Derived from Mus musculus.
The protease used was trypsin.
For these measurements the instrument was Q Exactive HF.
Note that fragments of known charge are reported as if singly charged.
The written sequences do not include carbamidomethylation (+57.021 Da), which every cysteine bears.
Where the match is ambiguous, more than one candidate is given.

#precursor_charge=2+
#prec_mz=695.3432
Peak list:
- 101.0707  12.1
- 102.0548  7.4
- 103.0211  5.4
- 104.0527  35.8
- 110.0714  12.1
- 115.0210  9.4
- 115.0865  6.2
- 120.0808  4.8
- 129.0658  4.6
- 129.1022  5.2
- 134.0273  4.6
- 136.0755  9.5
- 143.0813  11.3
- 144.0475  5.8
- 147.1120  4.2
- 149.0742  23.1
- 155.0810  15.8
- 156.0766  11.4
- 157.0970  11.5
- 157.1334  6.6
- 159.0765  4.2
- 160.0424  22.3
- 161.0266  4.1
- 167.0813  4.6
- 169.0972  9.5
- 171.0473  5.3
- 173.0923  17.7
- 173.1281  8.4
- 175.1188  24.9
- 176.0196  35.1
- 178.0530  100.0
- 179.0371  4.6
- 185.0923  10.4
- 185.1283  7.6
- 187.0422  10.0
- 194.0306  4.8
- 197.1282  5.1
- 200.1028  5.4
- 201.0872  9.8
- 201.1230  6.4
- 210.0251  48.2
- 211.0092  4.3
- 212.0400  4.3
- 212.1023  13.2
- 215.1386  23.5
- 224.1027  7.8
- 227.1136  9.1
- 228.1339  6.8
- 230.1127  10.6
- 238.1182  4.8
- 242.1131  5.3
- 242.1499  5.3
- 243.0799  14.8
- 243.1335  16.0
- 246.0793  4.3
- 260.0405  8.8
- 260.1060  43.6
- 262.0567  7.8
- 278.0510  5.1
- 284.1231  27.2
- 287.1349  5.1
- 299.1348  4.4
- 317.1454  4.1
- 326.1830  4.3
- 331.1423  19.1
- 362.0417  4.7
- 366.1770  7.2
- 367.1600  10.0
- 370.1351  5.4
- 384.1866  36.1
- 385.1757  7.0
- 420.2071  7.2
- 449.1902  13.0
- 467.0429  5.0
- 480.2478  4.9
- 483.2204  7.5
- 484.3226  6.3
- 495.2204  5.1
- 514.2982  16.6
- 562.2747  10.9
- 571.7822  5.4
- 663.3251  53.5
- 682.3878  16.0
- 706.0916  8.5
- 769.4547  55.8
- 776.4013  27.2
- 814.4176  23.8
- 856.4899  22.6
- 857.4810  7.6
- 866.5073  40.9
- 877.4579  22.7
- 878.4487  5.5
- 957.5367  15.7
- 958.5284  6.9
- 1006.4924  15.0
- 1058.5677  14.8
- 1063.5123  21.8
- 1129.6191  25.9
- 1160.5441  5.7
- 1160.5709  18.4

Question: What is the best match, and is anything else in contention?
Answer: AASPGETITINCR (prob. 0.99)

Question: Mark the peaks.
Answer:
175.1188	y1
449.1902	y3
562.2747	y4
663.3251	y5
776.4013	y6
877.4579	y7
1006.4924	y8
1063.5123	y9
1160.5709	y10
143.0813	b2
230.1127	b3
384.1866	b5
571.7822	y10-H2O++
212.1023	b3-H2O
366.1770	b5-H2O
495.2204	b6-H2O
115.0865	a2
224.1027	internal SPG-H2O
242.1131	internal SPG
284.1231	internal PGE
102.0548	imm. E